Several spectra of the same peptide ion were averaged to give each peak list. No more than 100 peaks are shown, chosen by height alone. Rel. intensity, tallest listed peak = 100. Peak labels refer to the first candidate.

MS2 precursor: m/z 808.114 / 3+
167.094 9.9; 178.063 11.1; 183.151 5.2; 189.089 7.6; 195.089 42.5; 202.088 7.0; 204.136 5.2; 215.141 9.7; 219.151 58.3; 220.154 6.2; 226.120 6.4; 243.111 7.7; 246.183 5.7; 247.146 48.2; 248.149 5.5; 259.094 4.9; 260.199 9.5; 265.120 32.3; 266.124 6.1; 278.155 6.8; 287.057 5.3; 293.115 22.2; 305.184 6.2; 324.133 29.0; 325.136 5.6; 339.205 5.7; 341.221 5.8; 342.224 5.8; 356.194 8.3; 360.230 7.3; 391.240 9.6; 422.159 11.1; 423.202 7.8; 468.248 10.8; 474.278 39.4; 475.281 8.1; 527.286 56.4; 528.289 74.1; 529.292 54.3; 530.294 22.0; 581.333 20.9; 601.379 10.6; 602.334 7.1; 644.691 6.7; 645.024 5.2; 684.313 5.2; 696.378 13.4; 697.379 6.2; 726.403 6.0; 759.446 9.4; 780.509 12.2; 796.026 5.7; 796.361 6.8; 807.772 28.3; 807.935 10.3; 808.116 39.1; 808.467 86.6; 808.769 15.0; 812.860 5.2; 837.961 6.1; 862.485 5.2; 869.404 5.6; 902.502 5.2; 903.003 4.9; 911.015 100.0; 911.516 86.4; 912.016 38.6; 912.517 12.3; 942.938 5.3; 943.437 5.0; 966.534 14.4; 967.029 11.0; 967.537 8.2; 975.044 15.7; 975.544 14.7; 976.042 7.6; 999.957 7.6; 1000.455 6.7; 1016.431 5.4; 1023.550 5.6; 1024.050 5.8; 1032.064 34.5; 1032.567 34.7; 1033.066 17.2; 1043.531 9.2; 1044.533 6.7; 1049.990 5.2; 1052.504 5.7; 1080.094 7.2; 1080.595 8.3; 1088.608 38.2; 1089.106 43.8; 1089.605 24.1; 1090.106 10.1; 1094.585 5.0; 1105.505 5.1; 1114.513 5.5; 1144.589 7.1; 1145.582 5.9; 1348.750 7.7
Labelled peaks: [(911.015, "y16²⁺"), (911.516, "y16²⁺+i"), (219.151, "a2"), (247.146, "b2"), (1089.106, "y19²⁺+i"), (474.278, "b4"), (808.116, "p³⁺"), (912.016, "y16²⁺+2i"), (1088.608, "y19²⁺"), (1032.567, "y18²⁺+i"), (1032.064, "y18²⁺"), (1089.605, "y19²⁺+2i"), (1033.066, "y18²⁺+2i"), (975.044, "b17²⁺"), (975.544, "b17²⁺+i"), (966.534, "b17-NH3²⁺"), (912.517, "y16²⁺+3i"), (967.029, "b17-NH3²⁺+i"), (468.248, "int EQLP"), (1090.106, "y19²⁺+3i"), (356.194, "int LNQ"), (967.537, "b17-NH3²⁺+2i"), (475.281, "b4+i"), (976.042, "b17²⁺+2i"), (360.230, "b3"), (602.334, "b5"), (220.154, "a2+i"), (246.183, "y2"), (339.205, "int QLP"), (248.149, "b2+i"), (902.502, "y16-NH3²⁺"), (862.485, "y15²⁺"), (903.003, "y16-NH3²⁺+i")]
Ranking:
* FVLNQPANARPKEIEQLPMVK (prob. 99%)
Intensity explained: 47% | Bond coverage: 7 of 20 | Protein match: PTS system trehalose-specific EIIBC component (treB, P36672) | Position in protein: 35-55 | Residues the ladder does not order: F1-V2, A7-L17, P18-M19, V20-K21

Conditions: organism=Escherichia coli. Fragmentation by HCD.